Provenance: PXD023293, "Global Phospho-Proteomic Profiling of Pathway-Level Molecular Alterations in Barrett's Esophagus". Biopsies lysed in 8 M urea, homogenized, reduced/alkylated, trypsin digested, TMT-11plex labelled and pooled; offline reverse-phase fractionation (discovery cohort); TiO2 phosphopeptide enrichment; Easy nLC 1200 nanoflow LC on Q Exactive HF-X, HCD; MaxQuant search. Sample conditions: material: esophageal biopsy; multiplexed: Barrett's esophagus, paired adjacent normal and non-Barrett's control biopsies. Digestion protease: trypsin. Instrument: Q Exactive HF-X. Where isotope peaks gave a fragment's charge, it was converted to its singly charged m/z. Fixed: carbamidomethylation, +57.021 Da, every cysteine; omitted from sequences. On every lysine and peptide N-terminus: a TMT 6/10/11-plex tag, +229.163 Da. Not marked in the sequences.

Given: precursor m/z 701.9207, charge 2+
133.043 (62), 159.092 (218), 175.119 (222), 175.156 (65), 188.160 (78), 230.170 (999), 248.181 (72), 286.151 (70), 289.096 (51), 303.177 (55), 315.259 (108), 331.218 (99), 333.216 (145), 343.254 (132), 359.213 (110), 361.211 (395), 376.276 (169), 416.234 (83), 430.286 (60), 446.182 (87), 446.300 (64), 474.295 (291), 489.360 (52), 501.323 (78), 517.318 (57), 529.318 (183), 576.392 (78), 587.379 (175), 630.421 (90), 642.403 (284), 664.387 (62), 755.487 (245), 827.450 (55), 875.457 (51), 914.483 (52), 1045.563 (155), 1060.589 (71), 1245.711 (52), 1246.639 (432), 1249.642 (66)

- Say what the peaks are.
  y1+ (376.276), y2+ (489.360), y3+ (576.392), y7+ (1060.589), b1+ (343.254), b2+ (430.286), b3+ (517.318), b4+ (664.387), b5+ (827.450), b6+ (914.483), a1+ (315.259), whole tag (230.170)

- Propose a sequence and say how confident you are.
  {"LSSFYSLK": "99%"}

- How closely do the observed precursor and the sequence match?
  -0.4 ppm, based on a calculated m/z of 701.9210.